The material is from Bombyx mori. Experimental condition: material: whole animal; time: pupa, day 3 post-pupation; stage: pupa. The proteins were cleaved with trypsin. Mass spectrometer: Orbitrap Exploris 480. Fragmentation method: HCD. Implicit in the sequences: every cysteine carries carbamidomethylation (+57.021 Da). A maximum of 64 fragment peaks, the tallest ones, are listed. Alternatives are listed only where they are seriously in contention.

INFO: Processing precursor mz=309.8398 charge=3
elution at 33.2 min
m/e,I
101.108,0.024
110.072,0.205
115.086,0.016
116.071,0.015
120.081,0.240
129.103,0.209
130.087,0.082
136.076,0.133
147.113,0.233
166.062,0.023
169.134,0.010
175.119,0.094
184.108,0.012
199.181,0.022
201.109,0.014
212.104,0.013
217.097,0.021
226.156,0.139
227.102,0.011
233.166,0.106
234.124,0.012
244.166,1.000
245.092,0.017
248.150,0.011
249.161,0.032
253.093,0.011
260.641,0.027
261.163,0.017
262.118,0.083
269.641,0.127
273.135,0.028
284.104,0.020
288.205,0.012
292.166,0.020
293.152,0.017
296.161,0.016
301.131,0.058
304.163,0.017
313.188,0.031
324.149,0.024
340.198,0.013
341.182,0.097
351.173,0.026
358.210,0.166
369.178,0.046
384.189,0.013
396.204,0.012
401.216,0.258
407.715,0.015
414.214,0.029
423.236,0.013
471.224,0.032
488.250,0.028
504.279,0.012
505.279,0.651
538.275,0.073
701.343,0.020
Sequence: ILYHPER (confidence 0.99)
Modifications: none; Elemental formula: C43H66N12O11; Calculated mass: 926.4974 Da; Precursor mass error: +0.2 ppm; Matched intensity: 22%; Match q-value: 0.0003; Protein's organism: Bombyx mori; Neutral mass: 926.498 Da
Peaks accounted for: 175.119 [y1], 304.163 [y2], 401.216 [y3], 201.109 [y3²⁺], 538.275 [y4], 269.641 [y4²⁺], 701.343 [y5], 351.173 [y5²⁺], 407.715 [y6²⁺], 384.189 [y3-NH3], 199.181 [a2], 414.214 [LYH internal], 110.072 [imm(H)], 136.076 [imm(Y)]